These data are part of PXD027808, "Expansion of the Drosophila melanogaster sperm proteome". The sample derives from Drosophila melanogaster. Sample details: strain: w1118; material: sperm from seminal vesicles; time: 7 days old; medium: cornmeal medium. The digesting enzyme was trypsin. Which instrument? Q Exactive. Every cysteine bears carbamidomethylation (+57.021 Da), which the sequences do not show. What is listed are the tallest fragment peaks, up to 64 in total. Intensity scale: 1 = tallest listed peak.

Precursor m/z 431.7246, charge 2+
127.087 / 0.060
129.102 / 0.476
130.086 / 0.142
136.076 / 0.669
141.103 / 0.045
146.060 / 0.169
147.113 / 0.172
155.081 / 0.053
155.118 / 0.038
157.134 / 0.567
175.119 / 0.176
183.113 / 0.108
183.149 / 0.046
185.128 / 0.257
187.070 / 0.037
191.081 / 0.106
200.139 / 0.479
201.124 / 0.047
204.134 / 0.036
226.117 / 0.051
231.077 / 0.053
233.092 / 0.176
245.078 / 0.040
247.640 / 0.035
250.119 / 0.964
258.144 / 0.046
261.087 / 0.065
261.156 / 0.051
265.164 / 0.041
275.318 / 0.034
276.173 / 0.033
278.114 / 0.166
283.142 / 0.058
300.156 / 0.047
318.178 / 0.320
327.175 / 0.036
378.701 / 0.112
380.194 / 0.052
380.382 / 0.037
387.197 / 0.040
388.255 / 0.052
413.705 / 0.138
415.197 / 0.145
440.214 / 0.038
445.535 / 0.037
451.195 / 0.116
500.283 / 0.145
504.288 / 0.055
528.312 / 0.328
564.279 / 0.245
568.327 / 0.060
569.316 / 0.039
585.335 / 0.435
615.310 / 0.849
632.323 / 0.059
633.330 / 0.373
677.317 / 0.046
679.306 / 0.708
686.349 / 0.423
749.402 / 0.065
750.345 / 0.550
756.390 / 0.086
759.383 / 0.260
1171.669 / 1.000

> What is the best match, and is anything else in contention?
NYGPIGNK - confident

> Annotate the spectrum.
129.102 → y1-H2O
130.086 → y1-NH3
136.076 → Y immonium
147.113 → y1
250.119 → a2
261.087 → b2-NH3
261.156 → y2
278.114 → b2
318.178 → y3
528.312 → y5
585.335 → y6
Probable second peptide in the scan: LADLM(ox)ER (2+, m/z 432.22): y1 175.119, b2 185.128, b3 300.156, y3 451.195, y4 564.279, y5 679.306, y6 750.345